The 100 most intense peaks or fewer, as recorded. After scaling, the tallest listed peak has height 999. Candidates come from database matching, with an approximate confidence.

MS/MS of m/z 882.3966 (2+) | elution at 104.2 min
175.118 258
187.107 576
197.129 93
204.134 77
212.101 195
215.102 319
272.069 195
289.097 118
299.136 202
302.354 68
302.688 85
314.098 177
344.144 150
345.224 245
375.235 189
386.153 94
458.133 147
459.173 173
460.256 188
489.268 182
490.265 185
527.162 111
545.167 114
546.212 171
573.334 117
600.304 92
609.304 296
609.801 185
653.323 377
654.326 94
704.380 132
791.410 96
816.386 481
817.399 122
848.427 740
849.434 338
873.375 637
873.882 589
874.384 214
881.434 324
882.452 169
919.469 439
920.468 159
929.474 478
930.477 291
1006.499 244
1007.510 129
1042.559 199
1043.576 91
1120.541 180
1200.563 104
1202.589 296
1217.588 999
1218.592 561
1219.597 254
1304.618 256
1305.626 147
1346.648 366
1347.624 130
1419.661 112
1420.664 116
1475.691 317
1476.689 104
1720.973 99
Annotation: 175.118 -> y1+ +R, 375.235 -> y3+ +TV, 490.265 -> y4+ +D, 653.323 -> y5+ +Y, 816.386 -> y6+ +Y, 929.474 -> y7+ +L, 1042.559 -> y8+ +I, 1202.589 -> y9+ +C[Carbamidomethyl], 1346.648 -> y11+ +GS, 1475.691 -> y12+ +E, 289.097 -> b2+ +QC[Carbamidomethyl], 272.069 -> b2-NH3+, 458.133 -> b4-NH3+, 545.167 -> b5-NH3+, 873.375 -> precursor-H2O++, 654.326 -> y5+ M+1, 873.882 -> precursor-H2O++ M+1, 874.384 -> precursor-H2O++ M+2, 930.477 -> y7+ M+1, 1476.689 -> y12+ M+1
Putative peptide: QC[Carbamidomethyl]EGSC[Carbamidomethyl]ILYYDTVR (high)
PTMs: carbamidomethylation on C2 and carbamidomethylation on C6
Molecular formula: C74H114N20O26S2
Matched intensity: 37%
Bond coverage: 10 of 13
Taxon: Aquifex aeolicus
Residues the ladder does not order: Q1-C2, G4-S5, T12-V13

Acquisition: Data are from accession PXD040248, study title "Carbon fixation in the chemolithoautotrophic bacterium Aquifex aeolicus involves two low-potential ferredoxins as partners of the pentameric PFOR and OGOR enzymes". organism=Aquifex aeolicus. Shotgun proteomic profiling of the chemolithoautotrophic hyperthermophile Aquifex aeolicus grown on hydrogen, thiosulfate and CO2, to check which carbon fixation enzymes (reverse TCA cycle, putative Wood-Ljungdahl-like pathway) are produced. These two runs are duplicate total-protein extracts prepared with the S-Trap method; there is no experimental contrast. The sample: strain: VF5; material: cells; medium: SME mineral medium with thiosulfate under H2/CO2; time: late exponential phase; extract: total protein extract (5% SDS), S-Trap digestion. Proteins were cut into peptides with trypsin. Mass spectrometer: Q Exactive. Fragmentation method: HCD.